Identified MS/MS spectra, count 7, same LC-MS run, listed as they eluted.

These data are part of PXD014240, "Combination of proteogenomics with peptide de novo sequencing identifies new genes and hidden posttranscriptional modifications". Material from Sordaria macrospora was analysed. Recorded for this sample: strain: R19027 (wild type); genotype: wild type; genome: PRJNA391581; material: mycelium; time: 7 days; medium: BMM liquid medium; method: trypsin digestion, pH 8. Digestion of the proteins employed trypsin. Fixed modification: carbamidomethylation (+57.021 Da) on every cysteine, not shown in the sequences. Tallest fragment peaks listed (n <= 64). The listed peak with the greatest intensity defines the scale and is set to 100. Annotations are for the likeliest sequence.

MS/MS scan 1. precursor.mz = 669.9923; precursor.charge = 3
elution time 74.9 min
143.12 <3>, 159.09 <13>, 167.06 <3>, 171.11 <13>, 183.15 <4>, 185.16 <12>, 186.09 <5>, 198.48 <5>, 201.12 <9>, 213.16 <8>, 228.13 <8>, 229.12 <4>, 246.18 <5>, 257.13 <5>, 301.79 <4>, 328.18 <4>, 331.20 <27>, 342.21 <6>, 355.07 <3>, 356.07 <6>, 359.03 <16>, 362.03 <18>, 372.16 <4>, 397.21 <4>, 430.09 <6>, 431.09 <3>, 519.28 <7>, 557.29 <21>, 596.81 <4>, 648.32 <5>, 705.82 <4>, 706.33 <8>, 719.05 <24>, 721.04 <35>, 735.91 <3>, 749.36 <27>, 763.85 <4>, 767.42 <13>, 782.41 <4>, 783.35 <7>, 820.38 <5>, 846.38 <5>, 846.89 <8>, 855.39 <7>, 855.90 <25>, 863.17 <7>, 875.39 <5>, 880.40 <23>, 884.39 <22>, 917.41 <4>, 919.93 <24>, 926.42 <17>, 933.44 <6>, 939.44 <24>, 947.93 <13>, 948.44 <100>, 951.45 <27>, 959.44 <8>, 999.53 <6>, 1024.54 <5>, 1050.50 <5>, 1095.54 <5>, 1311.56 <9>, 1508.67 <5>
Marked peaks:
m/z 331.20: y3 +PSK
m/z 557.29: y5 +PE
m/z 767.42: y7 +PL
m/z 1311.56: y11
m/z 705.82: y12 2+ +V
m/z 855.39: y15 2+ +ALD
m/z 947.93: y18 2+ +GGA
m/z 171.11: b2 +IG
m/z 228.13: b3 +G
m/z 1508.67: y13-NH3
m/z 846.38: y15-H2O 2+
m/z 846.89: y15-NH3 2+
m/z 939.44: y18-NH3 2+
m/z 143.12: a2
m/z 186.09: internal-GGA
m/z 328.18: internal-LDV
Candidate: IGGAALDVFETEPLPEPSK with a calcium ion in place of two protons (+37.947 Da) (unlocalised) (prob. 0.90)
Precursor neutral mass: 2006.955 Da

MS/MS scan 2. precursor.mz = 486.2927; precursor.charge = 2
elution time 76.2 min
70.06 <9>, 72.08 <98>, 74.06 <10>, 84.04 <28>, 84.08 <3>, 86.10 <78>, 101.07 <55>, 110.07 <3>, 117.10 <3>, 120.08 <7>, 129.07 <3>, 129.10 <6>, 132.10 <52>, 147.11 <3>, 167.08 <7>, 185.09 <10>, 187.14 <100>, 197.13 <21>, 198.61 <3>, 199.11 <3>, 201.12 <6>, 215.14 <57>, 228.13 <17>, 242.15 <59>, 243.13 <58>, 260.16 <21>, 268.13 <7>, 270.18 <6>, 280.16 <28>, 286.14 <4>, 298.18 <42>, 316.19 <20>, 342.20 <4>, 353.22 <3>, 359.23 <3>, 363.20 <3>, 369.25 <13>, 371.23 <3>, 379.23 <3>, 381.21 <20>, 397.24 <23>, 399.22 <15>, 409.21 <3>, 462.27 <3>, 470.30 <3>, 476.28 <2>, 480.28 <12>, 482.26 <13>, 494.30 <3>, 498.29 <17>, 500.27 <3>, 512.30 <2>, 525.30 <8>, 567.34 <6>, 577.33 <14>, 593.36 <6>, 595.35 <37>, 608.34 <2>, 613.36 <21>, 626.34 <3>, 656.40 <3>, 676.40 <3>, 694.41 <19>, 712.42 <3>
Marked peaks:
m/z 132.10: y1 +L
m/z 260.16: y2 +Q
m/z 359.23: y3 +V
m/z 656.40: y6 +PSL
m/z 215.14: b2 +TL
m/z 316.19: b3 +T
m/z 500.27: b5 +PS
m/z 613.36: b6 +L
m/z 712.42: b7 +V
m/z 242.15: y2-H2O
m/z 243.13: y2-NH3
m/z 342.20: y3-NH3
m/z 197.13: b2-H2O
m/z 298.18: b3-H2O
m/z 482.26: b5-H2O
m/z 595.35: b6-H2O
m/z 694.41: b7-H2O
m/z 74.06: a1
m/z 187.14: a2
m/z 167.08: internal-PS-H2O
m/z 185.09: internal-PS
m/z 199.11: internal-TP
m/z 201.12: internal-SL
m/z 228.13: internal-VQ
m/z 268.13: internal-TPS-H2O
m/z 286.14: internal-TPS
m/z 397.24: internal-PSLV
m/z 399.22: internal-LTPS
m/z 525.30: internal-PSLVQ
m/z 70.06: immonium P
m/z 72.08: immonium V
m/z 84.04: immonium Q-NH3
m/z 86.10: immonium L/I
m/z 101.07: immonium Q
Candidate: TLTPSLVQL (prob. 0.99)
Share of listed intensity explained: 83%
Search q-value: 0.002
Precursor neutral mass: 970.571 Da
Cleavage: one end was not made by the enzyme

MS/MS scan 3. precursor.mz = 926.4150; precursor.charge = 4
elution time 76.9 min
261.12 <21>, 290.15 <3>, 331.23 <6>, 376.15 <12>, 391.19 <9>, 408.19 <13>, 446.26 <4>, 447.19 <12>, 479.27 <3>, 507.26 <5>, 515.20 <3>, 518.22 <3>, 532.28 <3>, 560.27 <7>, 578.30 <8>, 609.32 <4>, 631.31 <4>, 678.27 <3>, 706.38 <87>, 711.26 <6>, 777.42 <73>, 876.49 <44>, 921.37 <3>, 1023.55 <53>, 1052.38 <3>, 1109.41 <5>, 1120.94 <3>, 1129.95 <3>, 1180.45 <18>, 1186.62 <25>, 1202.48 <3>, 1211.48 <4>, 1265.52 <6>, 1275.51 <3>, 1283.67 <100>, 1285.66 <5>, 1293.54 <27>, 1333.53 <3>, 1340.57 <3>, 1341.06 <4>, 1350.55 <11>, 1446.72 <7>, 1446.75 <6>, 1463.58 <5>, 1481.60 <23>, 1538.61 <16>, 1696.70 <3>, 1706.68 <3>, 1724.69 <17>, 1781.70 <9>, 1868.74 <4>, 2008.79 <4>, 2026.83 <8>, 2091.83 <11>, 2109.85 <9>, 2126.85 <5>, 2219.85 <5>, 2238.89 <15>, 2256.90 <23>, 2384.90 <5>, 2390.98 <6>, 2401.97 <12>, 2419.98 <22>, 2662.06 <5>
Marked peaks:
m/z 331.23: y3 +ALK
m/z 446.26: y4 +D
m/z 609.32: y5 +Y
m/z 706.38: y6 +P
m/z 777.42: y7 +A
m/z 876.49: y8 +V
m/z 1023.55: y9 +F
m/z 1186.62: y10 +Y
m/z 1283.67: y11 +P
m/z 1446.72: y12 +Y
m/z 1481.60: b14
m/z 1538.61: b15 +G
m/z 1724.69: b16 +W
m/z 1781.70: b17 +G
m/z 1868.74: b18 +S
m/z 2026.83: b20 +GT
m/z 2256.90: b22 +TE
m/z 2419.98: b23 +Y
m/z 1463.58: b14-H2O
m/z 1706.68: b16-H2O
m/z 2008.79: b20-H2O
m/z 2109.85: b21-H2O
m/z 2238.89: b22-H2O
m/z 2401.97: b23-H2O
m/z 2662.06: b25-H2O
m/z 1696.70: a16
m/z 261.12: internal-YP
m/z 376.15: internal-PYD
m/z 408.19: internal-PYF
m/z 447.19: internal-APYD
m/z 507.26: internal-PYFV
m/z 560.27: internal-PYDAL
m/z 578.30: internal-PYFVA
Candidate: ACTDRGCNTGALGM(+15.99)GWGSGTTEYPYFVAPYDALK (prob. 0.90)
Share of listed intensity explained: 79%
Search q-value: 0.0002
Precursor neutral mass: 3701.631 Da
Cleavage: one end was not made by the enzyme

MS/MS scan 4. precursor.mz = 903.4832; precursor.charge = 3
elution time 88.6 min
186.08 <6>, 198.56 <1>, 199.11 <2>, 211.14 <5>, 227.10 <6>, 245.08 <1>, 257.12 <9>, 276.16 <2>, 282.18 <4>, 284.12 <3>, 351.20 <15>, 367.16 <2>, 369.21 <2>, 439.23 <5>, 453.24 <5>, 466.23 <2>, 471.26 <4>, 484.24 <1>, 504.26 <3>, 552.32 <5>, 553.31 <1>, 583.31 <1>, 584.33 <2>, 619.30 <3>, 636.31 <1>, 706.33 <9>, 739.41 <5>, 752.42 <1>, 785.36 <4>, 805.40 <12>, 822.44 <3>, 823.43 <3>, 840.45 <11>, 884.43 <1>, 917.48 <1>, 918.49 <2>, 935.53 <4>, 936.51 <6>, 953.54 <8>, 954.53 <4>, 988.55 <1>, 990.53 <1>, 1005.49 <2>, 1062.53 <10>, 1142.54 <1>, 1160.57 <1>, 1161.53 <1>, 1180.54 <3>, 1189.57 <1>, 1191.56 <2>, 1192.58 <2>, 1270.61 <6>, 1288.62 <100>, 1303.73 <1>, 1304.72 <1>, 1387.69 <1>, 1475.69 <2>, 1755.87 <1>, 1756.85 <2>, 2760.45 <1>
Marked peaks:
m/z 276.16: y2 +EK
m/z 504.26: y4 +VE
m/z 619.30: y5 +N(+0.98)
m/z 706.33: y6 +S
m/z 805.40: y7 +V
m/z 1005.49: y9 +TV
m/z 1062.53: y10 +G
m/z 1191.56: y11 +E
m/z 1288.62: y12 +P
m/z 1387.69: y13 +V
m/z 1755.87: y17
m/z 186.08: b2 +NA
m/z 257.12: b3 +A
m/z 471.26: b5 +LT
m/z 840.45: b9
m/z 953.54: b10 +L
m/z 1270.61: y12-H2O
m/z 636.31: y12-NH3 2+
m/z 453.24: b5-H2O
m/z 552.32: b6-H2O
m/z 822.44: b9-H2O
m/z 823.43: b9-NH3
m/z 935.53: b10-H2O
m/z 936.51: b10-NH3
m/z 1303.73: b14-H2O
m/z 1304.72: b14-NH3
m/z 199.11: internal-PE-CO
m/z 211.14: internal-LP
m/z 227.10: internal-PE
m/z 282.18: internal-PLA
m/z 284.12: internal-PEG
m/z 369.21: internal-PLAS
m/z 484.24: internal-PEGTV
Candidate: NAALTVGNVLPLASVPEGTVVSN(+0.98)VEEK (prob. 0.98)
Share of listed intensity explained: 79%
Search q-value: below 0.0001
Precursor neutral mass: 2707.428 Da

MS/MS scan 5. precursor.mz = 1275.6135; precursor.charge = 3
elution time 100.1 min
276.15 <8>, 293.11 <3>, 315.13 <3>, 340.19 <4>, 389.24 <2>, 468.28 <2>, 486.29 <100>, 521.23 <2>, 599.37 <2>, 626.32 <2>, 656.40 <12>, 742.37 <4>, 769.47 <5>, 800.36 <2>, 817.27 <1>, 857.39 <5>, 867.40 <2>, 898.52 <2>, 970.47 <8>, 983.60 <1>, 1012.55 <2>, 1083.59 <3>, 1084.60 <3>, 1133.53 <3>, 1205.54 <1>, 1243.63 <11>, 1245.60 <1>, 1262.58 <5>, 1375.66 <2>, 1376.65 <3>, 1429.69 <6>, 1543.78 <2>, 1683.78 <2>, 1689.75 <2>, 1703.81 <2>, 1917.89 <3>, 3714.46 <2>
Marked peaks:
m/z 276.15: y2 +EK
m/z 389.24: y3 +L
m/z 486.29: y4 +P
m/z 599.37: y5 +I
m/z 656.40: y6 +G
m/z 769.47: y7 +L
m/z 898.52: y8 +E
m/z 1012.55: y9 +N
m/z 1083.59: y10 +A
m/z 1243.63: y11 +C
m/z 1429.69: y12 +W
m/z 1917.89: y16
m/z 742.37: b7
m/z 857.39: b8 +D
m/z 970.47: b9 +I
m/z 1133.53: b10 +Y
m/z 1262.58: b11 +E
m/z 1375.66: b12 +I
m/z 1689.75: b15 +NEA
m/z 468.28: y4-H2O
m/z 293.11: internal-YE
m/z 315.13: internal-NEA
m/z 1376.65: b12 13C
Candidate: GLNKDDVDIYEINEAFASQCLWCANELGIPLEK (prob. 0.99)
Share of listed intensity explained: 88%
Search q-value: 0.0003
Precursor neutral mass: 3823.819 Da
Cleavage: one end was not made by the enzyme

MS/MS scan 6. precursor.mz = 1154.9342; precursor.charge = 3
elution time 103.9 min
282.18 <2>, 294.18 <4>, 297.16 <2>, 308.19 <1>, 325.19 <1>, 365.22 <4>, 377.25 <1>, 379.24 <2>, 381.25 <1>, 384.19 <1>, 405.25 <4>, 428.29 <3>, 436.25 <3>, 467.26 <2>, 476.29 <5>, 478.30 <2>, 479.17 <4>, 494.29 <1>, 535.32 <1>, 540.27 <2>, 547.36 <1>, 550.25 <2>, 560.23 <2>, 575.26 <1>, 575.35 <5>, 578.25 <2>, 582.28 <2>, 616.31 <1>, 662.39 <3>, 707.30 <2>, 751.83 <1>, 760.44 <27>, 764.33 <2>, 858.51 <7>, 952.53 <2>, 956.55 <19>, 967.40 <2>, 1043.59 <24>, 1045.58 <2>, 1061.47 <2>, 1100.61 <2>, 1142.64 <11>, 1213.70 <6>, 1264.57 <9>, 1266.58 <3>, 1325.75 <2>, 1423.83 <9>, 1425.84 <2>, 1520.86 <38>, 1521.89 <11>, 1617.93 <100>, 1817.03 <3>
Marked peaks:
m/z 294.18: y2 +FK
m/z 365.22: y3 +A
m/z 436.25: y4 +A
m/z 535.32: y5 +V
m/z 760.44: y7 +PQ
m/z 956.55: y9 +PV
m/z 1043.59: y10 +S
m/z 1142.64: y11 +V
m/z 1213.70: y12 +A
m/z 1423.83: y14 +PL
m/z 1520.86: y15 +P
m/z 1617.93: y16 +P
m/z 479.17: b4
m/z 578.25: b5 +V
m/z 1264.57: b12
m/z 560.23: b5-H2O
m/z 707.30: b6-H2O
m/z 764.33: b7-H2O
m/z 550.25: a5
m/z 282.18: internal-PLA
m/z 297.16: internal-PAQ
m/z 308.19: internal-PPL
m/z 325.19: internal-VPQ
m/z 379.24: internal-PPLA
m/z 381.25: internal-PLAV
m/z 384.19: internal-PAQS
m/z 405.25: internal-PPPL
m/z 467.26: internal-PQVAA
m/z 476.29: internal-PPPLA
m/z 478.30: internal-PPLAV
m/z 575.35: internal-PPPLAV
m/z 582.28: internal-PAQSPT
Candidate: TFDDVFGPSLNAPAQSPTPPPLAVSPVPQVAAFK (prob. 0.90)
Share of listed intensity explained: 85%
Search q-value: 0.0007
Precursor neutral mass: 3461.781 Da
Cleavage: one end was not made by the enzyme

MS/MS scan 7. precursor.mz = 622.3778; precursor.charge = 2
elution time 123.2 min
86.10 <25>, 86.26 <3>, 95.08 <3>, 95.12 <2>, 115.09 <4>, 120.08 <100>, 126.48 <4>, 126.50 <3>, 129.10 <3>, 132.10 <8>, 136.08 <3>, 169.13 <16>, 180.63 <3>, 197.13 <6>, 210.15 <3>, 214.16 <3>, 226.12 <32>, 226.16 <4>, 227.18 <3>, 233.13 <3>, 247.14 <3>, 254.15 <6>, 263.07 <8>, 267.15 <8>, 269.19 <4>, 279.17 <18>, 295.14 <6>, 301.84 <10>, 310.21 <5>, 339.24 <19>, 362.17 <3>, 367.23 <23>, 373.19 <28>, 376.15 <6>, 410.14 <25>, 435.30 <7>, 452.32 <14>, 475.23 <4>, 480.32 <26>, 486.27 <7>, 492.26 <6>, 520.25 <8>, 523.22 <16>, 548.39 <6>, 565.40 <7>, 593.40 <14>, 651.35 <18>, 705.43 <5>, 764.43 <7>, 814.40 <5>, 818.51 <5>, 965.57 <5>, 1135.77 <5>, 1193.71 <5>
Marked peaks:
m/z 132.10: y1 +L
m/z 279.17: y2 +F
m/z 651.35: y5 +PQF
m/z 764.43: y6 +L
m/z 367.23: b4
m/z 480.32: b5 +I
m/z 593.40: b6 +L
m/z 818.51: b8 +PQ
m/z 339.24: a4
m/z 452.32: a5
m/z 169.13: internal-PV-CO
m/z 197.13: internal-PV
m/z 226.12: internal-PQ
m/z 227.18: internal-IL
m/z 254.15: internal-GPV
m/z 267.15: internal-FF-CO
m/z 295.14: internal-FF
m/z 310.21: internal-PVI
m/z 373.19: internal-PQF
m/z 486.27: internal-LPQF
m/z 520.25: internal-PQFF
m/z 86.10: immonium L/I
m/z 120.08: immonium F
Candidate: LGPVILPQFFL (prob. 0.99)
Share of listed intensity explained: 70%
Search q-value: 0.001
Precursor neutral mass: 1242.741 Da
Cleavage: one end was not made by the enzyme